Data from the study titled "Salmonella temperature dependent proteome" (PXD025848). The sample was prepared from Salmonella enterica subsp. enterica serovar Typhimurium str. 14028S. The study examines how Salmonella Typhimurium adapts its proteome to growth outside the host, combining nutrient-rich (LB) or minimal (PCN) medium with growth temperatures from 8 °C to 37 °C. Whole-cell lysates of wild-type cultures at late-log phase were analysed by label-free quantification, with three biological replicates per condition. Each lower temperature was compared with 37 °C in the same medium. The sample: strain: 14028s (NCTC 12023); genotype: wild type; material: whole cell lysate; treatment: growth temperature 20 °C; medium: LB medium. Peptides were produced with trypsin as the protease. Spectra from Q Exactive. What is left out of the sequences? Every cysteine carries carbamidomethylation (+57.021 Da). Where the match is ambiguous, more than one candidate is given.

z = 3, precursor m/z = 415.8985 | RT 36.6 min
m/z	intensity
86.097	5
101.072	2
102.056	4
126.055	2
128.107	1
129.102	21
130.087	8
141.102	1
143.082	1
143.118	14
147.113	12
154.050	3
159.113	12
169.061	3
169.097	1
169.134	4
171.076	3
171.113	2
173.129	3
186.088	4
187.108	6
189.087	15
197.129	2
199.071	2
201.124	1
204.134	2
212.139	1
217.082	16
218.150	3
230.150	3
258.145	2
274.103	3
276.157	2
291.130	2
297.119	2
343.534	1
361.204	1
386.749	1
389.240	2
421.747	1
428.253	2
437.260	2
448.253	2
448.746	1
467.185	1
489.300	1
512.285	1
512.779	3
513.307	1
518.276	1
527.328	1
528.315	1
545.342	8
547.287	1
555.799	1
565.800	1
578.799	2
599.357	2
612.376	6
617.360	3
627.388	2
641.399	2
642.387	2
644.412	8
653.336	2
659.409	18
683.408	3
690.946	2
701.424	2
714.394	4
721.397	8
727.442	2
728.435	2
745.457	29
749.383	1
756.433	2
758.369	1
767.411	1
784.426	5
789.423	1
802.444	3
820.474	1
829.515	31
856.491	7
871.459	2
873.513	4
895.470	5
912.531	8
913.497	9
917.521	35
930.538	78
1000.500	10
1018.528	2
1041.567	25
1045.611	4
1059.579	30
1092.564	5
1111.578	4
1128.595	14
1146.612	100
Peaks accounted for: y1 +K (147.113) | y2 +E (276.157) | y3 +L (389.240) | y4 +R (545.342) | y5 +V (644.412) | y6 +T (745.457) | y7 +Q (873.513) | y7++ (437.260) | y8 +G (930.538) | y9 +E (1059.579) | y10 +S (1146.612) | b2 +VS (187.108) | y1-H2O (129.102) | y1-NH3 (130.087) | y2-H2O (258.145) | y4-H2O (527.328) | y4-NH3 (528.315) | y5-NH3 (627.388) | y6-H2O (727.442) | y6-NH3 (728.435) | y7-NH3 (856.491) | y7-H2O++ (428.253) | y8-H2O (912.531) | y9-H2O (1041.567) | y10-H2O (1128.595) | b2-H2O (169.097) | a2 (159.113) | int TV-CO (173.129) | int GQ (186.088) | int SE-CO (189.087) | int SE-H2O (199.071) | int TV (201.124) | int SE (217.082) | int SEG (274.103) | imm. L/I (86.097) | imm. Q (101.072) | imm. E (102.056)
Top candidate: VSEGQTVRLEK
Posterior probability: 0.99
Precursor error: +1.0 ppm
Bonds covered: 10 of 10
Measured neutral mass: 1244.674 Da
Order not shown by the fragments: none